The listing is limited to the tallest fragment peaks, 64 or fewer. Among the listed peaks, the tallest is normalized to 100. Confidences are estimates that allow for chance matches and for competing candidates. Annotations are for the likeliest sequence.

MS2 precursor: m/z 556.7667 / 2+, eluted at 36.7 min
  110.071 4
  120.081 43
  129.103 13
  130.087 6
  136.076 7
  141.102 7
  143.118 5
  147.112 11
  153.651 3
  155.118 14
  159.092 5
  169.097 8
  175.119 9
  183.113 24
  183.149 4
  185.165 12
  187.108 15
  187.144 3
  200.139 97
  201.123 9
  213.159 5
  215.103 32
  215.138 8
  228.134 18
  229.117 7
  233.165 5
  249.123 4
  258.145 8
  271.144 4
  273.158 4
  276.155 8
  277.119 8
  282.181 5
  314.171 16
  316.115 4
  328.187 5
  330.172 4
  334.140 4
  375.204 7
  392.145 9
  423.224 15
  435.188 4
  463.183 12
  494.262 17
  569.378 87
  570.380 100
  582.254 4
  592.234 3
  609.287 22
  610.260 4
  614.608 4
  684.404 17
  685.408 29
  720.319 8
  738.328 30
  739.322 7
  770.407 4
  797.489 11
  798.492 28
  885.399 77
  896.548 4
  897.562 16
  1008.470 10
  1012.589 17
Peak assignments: y1 at 147.112 | y2 at 276.155 | y3 at 423.224 | y4 at 494.262 | y5 at 609.287 | y6 at 738.328 | y7 at 885.399 | b2 at 228.134 | b3 at 375.204 | y1-H2O at 129.103 | y1-NH3 at 130.087 | y2-H2O at 258.145 | y6-H2O at 720.319 | a2 at 200.139 | int. EDA at 316.115 | int. DAF at 334.140 | int. FED at 392.145 | int. FEDA at 463.183 | immonium F at 120.081
Candidate: NLFEDAFEK (prob. 0.99)
Mods: none
Calculated monoisotopic mass: 1111.5186 Da
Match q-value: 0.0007
Precursor neutral mass: 1111.519 Da
Residues the ladder does not order: N1-L2

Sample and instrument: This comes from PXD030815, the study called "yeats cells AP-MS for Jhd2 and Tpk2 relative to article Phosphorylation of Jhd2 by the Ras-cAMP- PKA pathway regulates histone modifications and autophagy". Sample origin: Saccharomyces cerevisiae. The sample: material: affinity-purified protein complexes from cell lysate; medium: YPD rich medium; time: grown to OD600 1.0; extract: anti-FLAG or IgG bead affinity purification, on-bead trypsin digest. Proteolysis: trypsin. Instrument: Q Exactive HF, HCD.